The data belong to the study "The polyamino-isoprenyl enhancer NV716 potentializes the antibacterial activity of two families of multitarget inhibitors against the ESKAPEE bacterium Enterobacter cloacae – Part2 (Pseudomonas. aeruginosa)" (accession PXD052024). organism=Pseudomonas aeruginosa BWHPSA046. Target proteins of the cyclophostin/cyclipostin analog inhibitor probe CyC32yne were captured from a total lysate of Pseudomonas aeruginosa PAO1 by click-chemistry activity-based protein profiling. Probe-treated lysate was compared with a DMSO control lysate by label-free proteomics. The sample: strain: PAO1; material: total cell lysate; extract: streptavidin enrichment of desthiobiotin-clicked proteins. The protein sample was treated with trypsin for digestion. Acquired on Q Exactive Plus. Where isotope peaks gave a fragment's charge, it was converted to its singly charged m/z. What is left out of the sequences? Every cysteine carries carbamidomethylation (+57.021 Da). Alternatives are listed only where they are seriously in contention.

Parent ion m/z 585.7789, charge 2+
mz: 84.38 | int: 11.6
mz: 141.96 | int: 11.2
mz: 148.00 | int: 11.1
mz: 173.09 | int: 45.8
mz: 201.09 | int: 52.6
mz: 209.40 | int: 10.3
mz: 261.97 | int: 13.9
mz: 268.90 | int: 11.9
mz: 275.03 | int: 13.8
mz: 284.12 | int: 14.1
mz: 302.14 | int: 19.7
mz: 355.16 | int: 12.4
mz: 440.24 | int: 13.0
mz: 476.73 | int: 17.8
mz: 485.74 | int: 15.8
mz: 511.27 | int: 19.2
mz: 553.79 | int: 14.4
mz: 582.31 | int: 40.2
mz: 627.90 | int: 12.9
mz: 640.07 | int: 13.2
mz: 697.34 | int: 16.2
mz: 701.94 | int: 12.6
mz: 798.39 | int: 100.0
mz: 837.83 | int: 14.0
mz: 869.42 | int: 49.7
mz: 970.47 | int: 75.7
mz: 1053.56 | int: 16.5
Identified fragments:
ion	m/z
y3 +HQR	440.24
y4 +A	511.27
y5 +A	582.31
y6 +D	697.34
y7 +T	798.39
y8 +A	869.42
y9 +T	970.47
y9++	485.74
b2 +AE	201.09
b3 +T	302.14
y9-H2O++	476.73
b3-H2O	284.12
b4-H2O	355.16
a2	173.09
Leading candidate: AETATDAAHQR
Posterior probability: 0.99
Mods: none | Precursor error: +0.6 ppm | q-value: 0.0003 | Order not shown by the fragments: A1-E2, H9-R11